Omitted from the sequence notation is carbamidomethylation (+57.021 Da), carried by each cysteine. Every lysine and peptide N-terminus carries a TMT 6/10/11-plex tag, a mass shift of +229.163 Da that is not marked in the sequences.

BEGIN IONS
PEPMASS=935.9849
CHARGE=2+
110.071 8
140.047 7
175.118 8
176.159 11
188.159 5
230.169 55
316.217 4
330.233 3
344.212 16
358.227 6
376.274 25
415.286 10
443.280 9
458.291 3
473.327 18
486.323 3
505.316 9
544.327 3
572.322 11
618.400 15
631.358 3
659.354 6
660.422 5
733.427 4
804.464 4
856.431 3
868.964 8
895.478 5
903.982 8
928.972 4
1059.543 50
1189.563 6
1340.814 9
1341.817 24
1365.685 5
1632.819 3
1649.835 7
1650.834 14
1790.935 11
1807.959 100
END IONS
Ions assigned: intact tag at 230.169 | a(1) at 316.217 | b(1) at 344.212 | y(1) at 376.274 | a(2) at 415.286 | b(2) at 443.280 | y(2) at 505.316 | a(3) at 544.327 | b(3) at 572.322 | y(3) at 618.400 | a(4) at 631.358 | b(4) at 659.354 | y(4) at 733.427 | y(5) at 804.464 | b(6)-CH4SO at 856.431 | prec-CH4SO++ at 903.982 | b(9)-CH4SO at 1189.563
Match: NVESM[Oxidation]NFADIEK
Confidence: very strong
PTMs: oxidation on M5; Calculated monoisotopic mass: 1869.9548 Da; Mass error: +0.2 ppm; Backbone bonds with an ion: 9 of 11; Neutral mass: 1869.955 Da; Residues the ladder does not order: M5-F7

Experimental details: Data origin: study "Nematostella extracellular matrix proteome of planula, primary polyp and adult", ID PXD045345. This sample is of Nematostella vectensis origin. Sample details: material: decellularized mesoglea (extracellular matrix). Protein cleavage by trypsin. Mass spectrometer used: Q Exactive.